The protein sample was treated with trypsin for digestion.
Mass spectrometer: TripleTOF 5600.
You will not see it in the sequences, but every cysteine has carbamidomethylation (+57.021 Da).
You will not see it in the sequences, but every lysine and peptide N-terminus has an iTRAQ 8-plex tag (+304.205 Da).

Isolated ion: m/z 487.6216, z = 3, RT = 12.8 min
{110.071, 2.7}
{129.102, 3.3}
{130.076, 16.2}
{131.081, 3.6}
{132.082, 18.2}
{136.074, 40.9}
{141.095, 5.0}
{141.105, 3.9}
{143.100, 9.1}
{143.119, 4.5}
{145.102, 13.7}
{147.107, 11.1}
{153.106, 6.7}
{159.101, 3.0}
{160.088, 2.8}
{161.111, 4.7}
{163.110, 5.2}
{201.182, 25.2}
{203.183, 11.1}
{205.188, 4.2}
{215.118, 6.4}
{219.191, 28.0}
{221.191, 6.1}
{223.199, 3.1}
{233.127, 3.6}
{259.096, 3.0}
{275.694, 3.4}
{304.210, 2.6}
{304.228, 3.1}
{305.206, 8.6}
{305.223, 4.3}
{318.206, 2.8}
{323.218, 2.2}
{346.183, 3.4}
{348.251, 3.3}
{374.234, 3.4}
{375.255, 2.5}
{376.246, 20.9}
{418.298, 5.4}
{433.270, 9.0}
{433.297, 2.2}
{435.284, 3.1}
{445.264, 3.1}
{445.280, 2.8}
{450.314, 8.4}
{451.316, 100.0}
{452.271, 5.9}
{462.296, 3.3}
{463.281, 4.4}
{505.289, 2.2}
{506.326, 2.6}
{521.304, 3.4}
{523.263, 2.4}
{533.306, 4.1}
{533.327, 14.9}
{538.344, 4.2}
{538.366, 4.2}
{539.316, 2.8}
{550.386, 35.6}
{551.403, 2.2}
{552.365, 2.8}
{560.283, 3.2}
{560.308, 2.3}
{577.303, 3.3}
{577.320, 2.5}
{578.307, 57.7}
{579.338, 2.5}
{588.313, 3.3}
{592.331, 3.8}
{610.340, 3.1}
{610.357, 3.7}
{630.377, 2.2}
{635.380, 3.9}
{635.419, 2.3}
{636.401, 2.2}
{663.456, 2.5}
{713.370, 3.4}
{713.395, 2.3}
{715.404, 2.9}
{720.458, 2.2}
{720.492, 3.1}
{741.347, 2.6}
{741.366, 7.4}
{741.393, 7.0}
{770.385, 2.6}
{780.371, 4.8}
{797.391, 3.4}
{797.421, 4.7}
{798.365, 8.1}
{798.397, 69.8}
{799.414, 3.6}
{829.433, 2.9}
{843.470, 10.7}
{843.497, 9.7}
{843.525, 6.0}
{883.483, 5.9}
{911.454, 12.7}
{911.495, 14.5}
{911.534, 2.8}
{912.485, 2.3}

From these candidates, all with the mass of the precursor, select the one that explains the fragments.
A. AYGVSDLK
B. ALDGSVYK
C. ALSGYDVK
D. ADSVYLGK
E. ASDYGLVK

Final answer: E, ASDYGLVK.

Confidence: 99%
Annotated peaks:
m/z 136.07: immonium Y
m/z 275.69: y2^2
m/z 348.25: a1
m/z 376.25: b1
m/z 435.28: a2
m/z 445.26: b2-H2O
m/z 451.32: y1
m/z 463.28: b2
m/z 550.39: y2
m/z 560.31: b3-H2O
m/z 578.31: b3
m/z 713.37: a4
m/z 720.49: y4
m/z 741.37: b4
m/z 780.37: b5-H2O
m/z 798.40: b5
m/z 883.48: a6
m/z 911.50: b6